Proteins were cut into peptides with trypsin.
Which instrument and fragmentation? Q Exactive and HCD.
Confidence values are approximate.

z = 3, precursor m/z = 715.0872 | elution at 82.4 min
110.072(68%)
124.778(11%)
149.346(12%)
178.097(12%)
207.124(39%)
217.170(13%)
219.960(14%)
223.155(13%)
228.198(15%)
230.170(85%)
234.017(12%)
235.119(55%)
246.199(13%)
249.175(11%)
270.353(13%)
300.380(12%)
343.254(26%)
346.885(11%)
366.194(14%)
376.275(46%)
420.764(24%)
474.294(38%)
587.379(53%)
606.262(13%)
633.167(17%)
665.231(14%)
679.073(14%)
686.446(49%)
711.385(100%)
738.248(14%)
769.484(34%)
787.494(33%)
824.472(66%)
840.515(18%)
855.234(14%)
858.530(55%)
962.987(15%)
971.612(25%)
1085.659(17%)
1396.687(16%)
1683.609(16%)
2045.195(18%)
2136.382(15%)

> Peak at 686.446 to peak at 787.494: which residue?
The interval measures 101.048 and matches threonine (T), residue mass 101.048.

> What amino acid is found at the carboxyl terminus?
Lysine (K).

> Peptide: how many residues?
15 residues long.

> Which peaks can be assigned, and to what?
110.072 imm(H), 207.124 int(PH-CO), 230.170 cleaved tag, 235.119 int(PH), 343.254 b1, 376.275 y1, 474.294 b2, 587.379 b3, 686.446 b4, 711.385 y4, 769.484 b5-H2O, 787.494 b5, 824.472 y5, 840.515 b6-H2O, 858.530 b6, 971.612 b7, 1085.659 b8

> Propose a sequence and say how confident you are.
  (+229.16)-LMLVTALNPHIGYDK(+229.16) 99%